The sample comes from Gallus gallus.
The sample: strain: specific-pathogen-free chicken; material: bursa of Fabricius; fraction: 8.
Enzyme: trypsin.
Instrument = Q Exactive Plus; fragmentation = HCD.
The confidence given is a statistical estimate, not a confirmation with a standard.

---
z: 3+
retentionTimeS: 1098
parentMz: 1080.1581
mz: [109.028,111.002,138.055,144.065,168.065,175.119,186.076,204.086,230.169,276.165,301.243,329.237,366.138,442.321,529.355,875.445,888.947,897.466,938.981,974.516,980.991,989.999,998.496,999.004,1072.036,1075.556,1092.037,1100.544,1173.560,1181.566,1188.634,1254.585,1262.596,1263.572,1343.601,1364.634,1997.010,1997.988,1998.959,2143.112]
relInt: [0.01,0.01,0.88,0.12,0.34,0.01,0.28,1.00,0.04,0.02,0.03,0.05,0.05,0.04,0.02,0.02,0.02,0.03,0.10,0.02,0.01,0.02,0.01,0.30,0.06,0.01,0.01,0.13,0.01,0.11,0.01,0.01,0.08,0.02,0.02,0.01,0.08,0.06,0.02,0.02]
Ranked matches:
#1 [+229.1629]-VLSGC[+57.0215]EVTISN[+1444.5339]ETR (highly likely)
Molecular formula: C127[13C]4H221N24[15N]O66S; Share of listed intensity explained: 91%; Precursor neutral mass: 3237.452 Da; Order not fixed by the main ion series: G4-E6, S10-E12
Assigned peaks:
175.119: y1
276.165: y2
329.237: b1
442.321: b2
529.355: b3
875.445: b6
974.516: b7
1075.556: b8
1188.634: b9
301.243: a1
138.055: HexNAc fragment oxonium
144.065: HexNAc fragment oxonium
168.065: HexNAc-2H2O oxonium
186.076: HexNAc-H2O oxonium
204.086: HexNAc oxonium
366.138: HexHexNAc oxonium
897.466: Y0(2+)
999.004: Y1(2+)
1072.036: Y1+Fuc(2+)
1100.544: Y2(2+)
1173.560: Y2+Fuc(2+)
1181.566: Y3(2+)
1262.596: Y4(2+)
1997.010: Y1
230.169: cleaved tag